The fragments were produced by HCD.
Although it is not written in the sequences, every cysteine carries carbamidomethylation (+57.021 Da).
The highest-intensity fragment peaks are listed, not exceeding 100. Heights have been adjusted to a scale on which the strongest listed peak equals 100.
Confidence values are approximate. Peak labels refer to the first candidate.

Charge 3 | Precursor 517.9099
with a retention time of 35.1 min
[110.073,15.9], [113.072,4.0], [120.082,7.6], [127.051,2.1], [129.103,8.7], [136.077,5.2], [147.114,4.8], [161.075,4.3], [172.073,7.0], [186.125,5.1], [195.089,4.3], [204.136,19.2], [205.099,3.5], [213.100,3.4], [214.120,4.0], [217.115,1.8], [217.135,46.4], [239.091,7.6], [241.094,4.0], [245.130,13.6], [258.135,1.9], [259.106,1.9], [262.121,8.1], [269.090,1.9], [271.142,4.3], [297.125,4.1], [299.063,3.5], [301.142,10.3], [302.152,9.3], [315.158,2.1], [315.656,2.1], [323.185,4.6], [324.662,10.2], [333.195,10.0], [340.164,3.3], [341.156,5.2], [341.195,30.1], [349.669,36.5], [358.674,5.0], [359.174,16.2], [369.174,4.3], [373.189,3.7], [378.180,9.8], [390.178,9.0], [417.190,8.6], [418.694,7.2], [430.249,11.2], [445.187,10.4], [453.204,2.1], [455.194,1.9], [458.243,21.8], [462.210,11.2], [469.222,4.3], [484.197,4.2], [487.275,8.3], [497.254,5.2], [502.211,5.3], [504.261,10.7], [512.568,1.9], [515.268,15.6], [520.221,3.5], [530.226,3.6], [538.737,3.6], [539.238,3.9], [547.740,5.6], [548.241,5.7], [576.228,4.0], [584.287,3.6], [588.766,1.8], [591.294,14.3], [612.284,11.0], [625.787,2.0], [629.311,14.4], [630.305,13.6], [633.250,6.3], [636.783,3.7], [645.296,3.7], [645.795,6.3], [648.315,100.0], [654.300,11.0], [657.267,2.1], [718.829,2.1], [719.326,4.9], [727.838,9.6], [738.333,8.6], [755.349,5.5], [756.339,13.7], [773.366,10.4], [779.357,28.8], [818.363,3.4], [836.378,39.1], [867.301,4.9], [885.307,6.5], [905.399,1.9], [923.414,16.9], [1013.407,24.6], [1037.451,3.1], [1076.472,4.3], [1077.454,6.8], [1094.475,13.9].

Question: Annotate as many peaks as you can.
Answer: y6 at 648.315, a2 at 217.135, y8 at 836.378, y3 at 341.195, y7 at 779.357, b5 at 458.243, y2 at 204.136, y9 at 923.414, b4 at 359.174, H immonium at 110.073, b6 at 515.268, b7 at 629.311, y5 at 591.294, y11 at 1094.475, b9-17 at 756.339, b2 at 245.130, y6-18 at 630.305, y9^2+ at 462.210, a5 at 430.249, y14^2+ at 654.300, b7-17 at 612.284, y4 at 504.261, internal GSYH at 445.187, b9 at 773.366, y6^2+ at 324.662, y15^2+ at 727.838, b3 at 302.152, y7^2+ at 390.178, y1-18 at 129.103, internal FGG at 262.121, F immonium at 120.082, y8^2+ at 418.694, internal GN at 172.073, y11-17 at 1077.454, y11^2+ 13C at 548.241, y11^2+ at 547.740, b9-18 at 755.349, Y immonium at 136.077, b6-18 at 497.254, y2-18 at 186.125, y15-17^2+ at 719.326, y1 at 147.114, y3-18 at 323.185, internal VGN at 271.142, internal HG at 195.089, y11-18 at 1076.472, internal GGV at 214.120, internal GNS-18 at 241.094, y11-18^2+ 13C at 539.238, y14-18^2+ at 645.296, y11-18^2+ at 538.737, internal FG at 205.099, y8-18 at 818.363, y10 at 1037.451, y9-18^2+ at 453.204, y15-18^2+ at 718.829, y6-18^2+ at 315.656, y13^2+ at 625.787, y9-18 at 905.399, internal GNS at 259.106, y12-17^2+ at 588.766

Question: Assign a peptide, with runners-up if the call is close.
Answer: PFGGVGNSGMGSYHGK - 99%

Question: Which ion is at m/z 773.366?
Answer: Ion b9 is the peak at m/z 773.366: the first 9 residues (PFGGVGNSG), charge 1+.

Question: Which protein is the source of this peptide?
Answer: Aldehyde dehydrogenase, dimeric NADP-preferring (ALDH3A1, P30838), residues 401 to 416.